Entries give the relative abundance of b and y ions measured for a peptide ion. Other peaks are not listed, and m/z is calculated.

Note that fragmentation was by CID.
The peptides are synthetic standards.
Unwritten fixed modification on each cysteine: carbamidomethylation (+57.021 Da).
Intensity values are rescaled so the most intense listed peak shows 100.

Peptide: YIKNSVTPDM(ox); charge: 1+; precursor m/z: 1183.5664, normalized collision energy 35
<pre>
378.133 = 9 (y_3)
405.250 = 1 (b_3)
479.181 = 15 (y_4)
519.293 = 6 (b_4)
578.249 = 1 (y_5)
606.325 = 4 (b_5)
665.281 = 3 (y_6)
705.393 = 30 (b_6)
779.324 = 6 (y_7)
806.441 = 100 (b_7)
903.493 = 3 (b_8)
907.419 = 20 (y_8)
1018.520 = 95 (b_9)
1020.503 = 2 (y_9)
</pre>

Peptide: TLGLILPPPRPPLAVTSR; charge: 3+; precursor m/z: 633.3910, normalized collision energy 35
<pre>
182.103 = 1 (y_3^2)
215.139 = 2 (b_2)
262.151 = 1 (y_2)
267.156 = 1 (y_5^2)
272.160 = 3 (b_3)
363.199 = 1 (y_3)
372.224 = 1 (y_7^2)
385.245 = 5 (b_4)
420.751 = 1 (y_8^2)
462.267 = 1 (y_4)
498.329 = 10 (b_5)
529.840 = 1 (b_10^2)
533.304 = 2 (y_5)
547.327 = 1 (y_10^2)
578.366 = 1 (b_11^2)
611.413 = 22 (b_6)
644.380 = 100 (y_12^2)
646.388 = 1 (y_6)
683.434 = 1 (b_13^2)
700.922 = 43 (y_13^2)
708.465 = 2 (b_7)
743.441 = 1 (y_7)
757.464 = 29 (y_14^2)
768.487 = 2 (b_15^2)
805.518 = 1 (b_8)
814.006 = 1 (y_15^2)
819.011 = 1 (b_16^2)
840.494 = 2 (y_8)
842.517 = 24 (y_16^2)
862.527 = 1 (b_17^2)
902.571 = 1 (b_9)
996.595 = 1 (y_9)
1058.672 = 1 (b_10)
1093.648 = 1 (y_10)
1155.725 = 1 (b_11)
1287.753 = 1 (y_12)
</pre>

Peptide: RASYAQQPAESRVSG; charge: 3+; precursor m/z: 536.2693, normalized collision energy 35
<pre>
163.071 = 4 (y_2)
228.146 = 1 (b_2)
253.140 = 1 (y_5^2)
262.140 = 2 (y_3)
275.143 = 6 (b_5^2)
315.178 = 1 (b_3)
317.661 = 1 (y_6^2)
339.172 = 30 (b_6^2)
353.180 = 1 (y_7^2)
401.706 = 100 (y_8^2)
403.201 = 82 (b_7^2)
418.241 = 3 (y_4)
451.728 = 10 (b_8^2)
465.736 = 14 (y_9^2)
478.241 = 15 (b_4)
487.246 = 24 (b_9^2)
505.273 = 23 (y_5)
529.765 = 1 (y_10^2)
549.278 = 24 (b_5)
551.767 = 6 (b_10^2)
565.283 = 1 (y_11^2)
595.283 = 4 (b_11^2)
634.315 = 14 (y_6)
673.334 = 17 (b_12^2)
677.337 = 16 (b_6)
690.331 = 1 (y_13^2)
705.353 = 6 (y_7)
722.868 = 45 (b_13^2)
766.384 = 2 (b_14^2)
802.405 = 85 (y_8)
805.395 = 42 (b_7)
902.448 = 1 (b_8)
930.464 = 4 (y_9)
973.485 = 1 (b_9)
1058.522 = 1 (y_10)
</pre>

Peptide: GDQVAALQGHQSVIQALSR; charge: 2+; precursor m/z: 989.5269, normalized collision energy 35
<pre>
301.114 = 2 (b_3)
375.235 = 3 (y_3)
400.183 = 2 (b_4)
446.272 = 8 (y_4)
471.220 = 3 (b_5)
489.244 = 1 (b_10^2)
501.291 = 1 (y_9^2)
542.257 = 7 (b_6)
553.273 = 1 (b_11^2)
569.820 = 1 (y_10^2)
574.331 = 15 (y_5)
598.331 = 1 (y_11^2)
646.323 = 1 (b_13^2)
655.341 = 9 (b_7)
662.360 = 1 (y_12^2)
687.415 = 28 (y_6)
718.902 = 11 (y_13^2)
754.421 = 13 (y_14^2)
783.400 = 5 (b_8)
786.483 = 10 (y_7)
789.939 = 24 (y_15^2)
802.413 = 1 (b_16^2)
839.473 = 12 (y_16^2)
840.421 = 4 (b_9)
858.955 = 1 (b_17^2)
873.515 = 38 (y_8)
902.471 = 1 (b_18^2)
903.503 = 35 (y_17^2)
977.480 = 10 (b_10)
1001.574 = 33 (y_9)
1105.538 = 21 (b_11)
1138.633 = 32 (y_10)
1192.571 = 6 (b_12)
1195.654 = 100 (y_11)
1291.639 = 14 (b_13)
1323.713 = 59 (y_12)
1404.723 = 18 (b_14)
1436.797 = 27 (y_13)
1507.834 = 17 (y_14)
1532.782 = 9 (b_15)
1578.871 = 12 (y_15)
1603.819 = 6 (b_16)
1677.939 = 1 (y_16)
1716.903 = 6 (b_17)
1803.935 = 2 (b_18)
1805.998 = 1 (y_17)
</pre>

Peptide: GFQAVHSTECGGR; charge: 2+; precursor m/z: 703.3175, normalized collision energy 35
<pre>
205.097 = 1 (b_2)
232.140 = 1 (y_2)
289.162 = 1 (y_3)
333.156 = 10 (b_3)
340.145 = 1 (y_6^2)
364.180 = 1 (b_7^2)
404.193 = 19 (b_4)
414.704 = 1 (b_8^2)
449.193 = 12 (y_4)
452.191 = 7 (y_8^2)
479.225 = 1 (b_9^2)
501.725 = 3 (y_9^2)
503.261 = 11 (b_5)
537.243 = 5 (y_10^2)
559.240 = 1 (b_10^2)
578.235 = 6 (y_5)
601.273 = 6 (y_11^2)
640.320 = 23 (b_6)
674.807 = 2 (y_12^2)
679.283 = 17 (y_6)
727.352 = 7 (b_7)
766.315 = 54 (y_7)
828.400 = 2 (b_8)
903.374 = 100 (y_8)
957.442 = 8 (b_9)
1002.442 = 20 (y_9)
1073.479 = 14 (y_10)
1117.473 = 2 (b_10)
1174.495 = 1 (b_11)
1201.538 = 1 (y_11)
1231.516 = 1 (b_12)
</pre>

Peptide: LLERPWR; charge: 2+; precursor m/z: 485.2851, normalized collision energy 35
<pre>
175.119 = 24 (y_1)
227.175 = 13 (b_2)
305.190 = 1 (b_5^2)
307.680 = 100 (y_4^2)
356.218 = 3 (b_3)
361.198 = 4 (y_2)
372.201 = 10 (y_5^2)
398.229 = 3 (b_6^2)
428.743 = 17 (y_6^2)
458.251 = 72 (y_3)
512.319 = 26 (b_4)
609.372 = 2 (b_5)
614.352 = 2 (y_4)
743.395 = 5 (y_5)
795.451 = 36 (b_6)
856.479 = 1 (y_6)
</pre>

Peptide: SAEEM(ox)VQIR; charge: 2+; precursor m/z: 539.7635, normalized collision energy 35
<pre>
159.076 = 9 (b_2)
175.119 = 34 (y_1)
258.169 = 1 (y_4^2)
288.119 = 77 (b_3)
288.203 = 77 (y_2)
331.686 = 3 (y_5^2)
396.208 = 3 (y_6^2)
416.262 = 93 (y_3)
417.162 = 33 (b_4)
460.729 = 63 (y_7^2)
496.247 = 13 (y_8^2)
515.330 = 48 (y_4)
564.197 = 18 (b_5)
662.365 = 45 (y_5)
663.265 = 49 (b_6)
791.324 = 100 (b_7)
791.408 = 100 (y_6)
904.408 = 50 (b_8)
920.451 = 36 (y_7)
991.488 = 1 (y_8)
</pre>

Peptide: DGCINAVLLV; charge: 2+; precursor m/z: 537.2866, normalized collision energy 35
<pre>
173.056 = 2 (b_2)
231.170 = 33 (y_2)
333.086 = 18 (b_3)
344.254 = 3 (y_3)
443.323 = 12 (y_4)
446.170 = 11 (b_4)
514.360 = 38 (y_5)
560.213 = 4 (b_5)
628.403 = 9 (y_6)
631.250 = 13 (b_6)
730.319 = 5 (b_7)
741.487 = 33 (y_7)
843.403 = 18 (b_8)
901.518 = 1 (y_8)
956.487 = 100 (b_9)
958.539 = 6 (y_9)
</pre>

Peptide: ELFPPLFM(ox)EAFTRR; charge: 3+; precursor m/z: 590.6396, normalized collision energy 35
<pre>
175.119 = 1 (y_1)
243.134 = 3 (b_2)
290.172 = 1 (y_4^2)
325.690 = 1 (y_5^2)
331.220 = 1 (y_2)
390.202 = 2 (b_3)
390.212 = 2 (y_6^2)
432.268 = 1 (y_3)
463.729 = 1 (y_7^2)
487.255 = 1 (b_4)
537.263 = 8 (y_8^2)
584.308 = 1 (b_5)
593.805 = 1 (y_9^2)
642.332 = 28 (y_10^2)
650.373 = 1 (y_5)
690.858 = 100 (y_11^2)
697.392 = 1 (b_6)
764.392 = 25 (y_12^2)
779.416 = 1 (y_6)
798.400 = 1 (b_13^2)
926.451 = 1 (y_7)
1073.520 = 1 (y_8)
</pre>